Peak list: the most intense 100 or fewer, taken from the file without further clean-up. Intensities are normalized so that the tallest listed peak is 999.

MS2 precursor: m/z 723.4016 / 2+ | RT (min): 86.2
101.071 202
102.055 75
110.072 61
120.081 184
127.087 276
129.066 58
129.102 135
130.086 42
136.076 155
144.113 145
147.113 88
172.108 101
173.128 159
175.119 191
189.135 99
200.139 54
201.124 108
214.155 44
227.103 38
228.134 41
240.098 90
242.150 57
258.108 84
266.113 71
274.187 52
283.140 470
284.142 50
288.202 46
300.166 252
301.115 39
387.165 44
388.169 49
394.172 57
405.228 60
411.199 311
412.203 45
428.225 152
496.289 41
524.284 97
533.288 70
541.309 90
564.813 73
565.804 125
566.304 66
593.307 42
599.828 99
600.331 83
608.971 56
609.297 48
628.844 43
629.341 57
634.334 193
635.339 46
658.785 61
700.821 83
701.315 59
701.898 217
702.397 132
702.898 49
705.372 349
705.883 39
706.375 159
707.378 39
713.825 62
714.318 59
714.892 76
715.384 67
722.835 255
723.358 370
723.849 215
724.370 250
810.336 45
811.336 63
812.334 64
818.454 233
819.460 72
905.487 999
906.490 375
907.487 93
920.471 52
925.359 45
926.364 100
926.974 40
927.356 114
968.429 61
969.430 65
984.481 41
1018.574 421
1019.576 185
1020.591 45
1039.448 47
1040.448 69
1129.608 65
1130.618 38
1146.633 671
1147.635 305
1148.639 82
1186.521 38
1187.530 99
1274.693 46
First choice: (+43.01)-KQQISLATQMVR [98%]
Calculated mass: 1444.7820 Da
Matched intensity: 58%
Bonds covered: 11 of 11
Marked peaks: 101.071 = Imm-Q, 144.113 = a1+, 172.108 = b1+, 173.128 = internal IS-CO, 175.119 = y1+, 201.124 = internal IS, 214.155 = internal QI-CO, 242.150 = internal QI, 274.187 = y2+, 283.140 = b2-NH3+, 284.142 = b2-NH3+ isotope, 300.166 = b2+, 405.228 = y3+, 411.199 = b3-NH3+, 412.203 = b3-NH3+ isotope, 428.225 = b3+, 524.284 = b4-NH3+, 533.288 = y4+, 541.309 = b4+, 564.813 = y10-H2O++, 628.844 = y11-H2O++, 629.341 = y11-NH3++, 634.334 = y5+, 635.339 = y5+ isotope, 705.372 = y6+, 706.375 = y6+ isotope, 707.378 = y6+ 2nd isotope, 714.892 = prec-NH3++, 818.454 = y7+, 819.460 = y7+ isotope, 905.487 = y8+, 906.490 = y8+ isotope, 907.487 = y8+ 2nd isotope, 1018.574 = y9+, 1019.576 = y9+ isotope, 1129.608 = y10-NH3+, 1130.618 = y10-NH3+ isotope, 1146.633 = y10+, 1147.635 = y10+ isotope, 1148.639 = y10+ 2nd isotope, 1274.693 = y11+

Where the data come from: The sample originates from Homo sapiens. Experimental condition: material: glioblastoma cell line cells. Which fragmentation method? HCD.